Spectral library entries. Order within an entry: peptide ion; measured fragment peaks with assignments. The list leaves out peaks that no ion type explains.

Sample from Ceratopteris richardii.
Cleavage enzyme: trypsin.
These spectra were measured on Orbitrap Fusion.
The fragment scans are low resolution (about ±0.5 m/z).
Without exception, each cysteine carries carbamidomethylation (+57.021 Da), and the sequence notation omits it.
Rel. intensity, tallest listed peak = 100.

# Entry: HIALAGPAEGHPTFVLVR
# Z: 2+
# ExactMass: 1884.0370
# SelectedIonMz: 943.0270
         mz  norm. int.  annotation
-----------------------------------
     478.19          15          a5
     506.07          19          b5
     818.41          96      y16 2+
     831.32          52          y7
     832.45          30      y7 M+1
     860.26          14          b9
     917.20          32         b10
     933.80          26 precursor-H2O 2+
    1025.36          37          y9
    1026.49          22      y9 M+1
    1054.33          22         b11
    1055.32          18     b11 M+1
    1154.44          19         y10
    1322.46          58         y12
    1323.53          50     y12 M+1
    1379.32         100         y13
    1380.48          71     y13 M+1
    1381.46          72     b14-H2O
    1563.55          17         y15
ID confidence: 99%

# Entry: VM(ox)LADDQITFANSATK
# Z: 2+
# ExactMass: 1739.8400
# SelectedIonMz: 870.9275
         mz  norm. int.  annotation
-----------------------------------
     360.09          10          b3
     406.09           7          y4
     520.03          16          y5
     546.11           7          b5
     591.03          32          y6
     591.93           7      y6 M+1
     738.14          36          y7
     739.13           9      y7 M+1
     772.15           6      b7-NH3
     789.13          14          b7
     821.13          10 y8-H2O or y15 2+
     839.21         100          y8
     840.10          57      y8 M+1
     884.12           8      b8-H2O
     902.29          14          b8
     903.29          10      b8 M+1
     952.24          30          y9
     953.24           9      y9 M+1
     985.16          12      b9-H2O
    1080.25          15         y10
    1132.34           7     b10-H2O
    1150.27          18         b10
    1151.25           8     b10 M+1
    1195.33          22         y11
    1196.31          20     y11 M+1
    1221.32          15         b11
    1222.41          11     b11 M+1
    1310.34          33         y12
    1311.24          27     y12 M+1
    1335.46           7         b12
    1381.33          22         y13
    1382.33          18     y13 M+1
    1494.38          50         y14
    1495.31          32     y14 M+1
ID confidence: 99%